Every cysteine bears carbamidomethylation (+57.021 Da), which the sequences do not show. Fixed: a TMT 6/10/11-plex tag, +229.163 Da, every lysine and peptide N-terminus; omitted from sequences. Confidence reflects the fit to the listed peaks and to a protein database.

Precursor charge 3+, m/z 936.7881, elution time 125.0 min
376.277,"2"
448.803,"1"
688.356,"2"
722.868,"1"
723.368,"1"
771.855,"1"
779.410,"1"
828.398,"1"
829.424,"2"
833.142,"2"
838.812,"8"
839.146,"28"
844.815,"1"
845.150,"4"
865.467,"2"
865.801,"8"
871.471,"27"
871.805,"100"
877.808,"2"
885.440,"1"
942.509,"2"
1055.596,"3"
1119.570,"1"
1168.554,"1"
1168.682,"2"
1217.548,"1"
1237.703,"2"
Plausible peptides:
* NENEILLLS[+79.9663]S[+79.9663]NES[+79.9663]YKK (prob. 85%)
* something unlisted (prob. 15%)
Formula: C105[13C]12H196N24[15N]3O45P3; Theoretical neutral mass: 2807.3405 Da; Intensity explained: 9%; Cleavages seen: 7 of 15; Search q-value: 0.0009; Organism: Plasmodium falciparum; Precursor neutral mass: 2807.342 Da
Assigned peaks: 376.277 -> y1; 448.803 -> y3++; 1168.554 -> y14++; 829.424 -> b5; 942.509 -> b6; 1055.596 -> b7; 1168.682 -> b8; 688.356 -> y7-H3PO4++; 771.855 -> y8-H3PO4++; 828.398 -> y9-H3PO4++; 1119.570 -> y14-H3PO4++; 1237.703 -> b9-H3PO4

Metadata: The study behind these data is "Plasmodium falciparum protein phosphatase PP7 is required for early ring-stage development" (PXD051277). Sample: Plasmodium falciparum 3D7. The sample: strain: 3D7 DiCre PP7-HA:loxP; material: schizonts (saponin-lysed parasite pellet); medium: RPMI 1640 with Albumax II in human erythrocytes; extract: SMOAC phosphopeptide enrichment, basic reversed-phase fractionation; tmt channels: vehicle (DMSO) vs rapamycin-induced PP7 disruption, 5 each; fraction: fraction 4. Digest: trypsin. The spectra come from Orbitrap Eclipse, and fragmentation was by CID.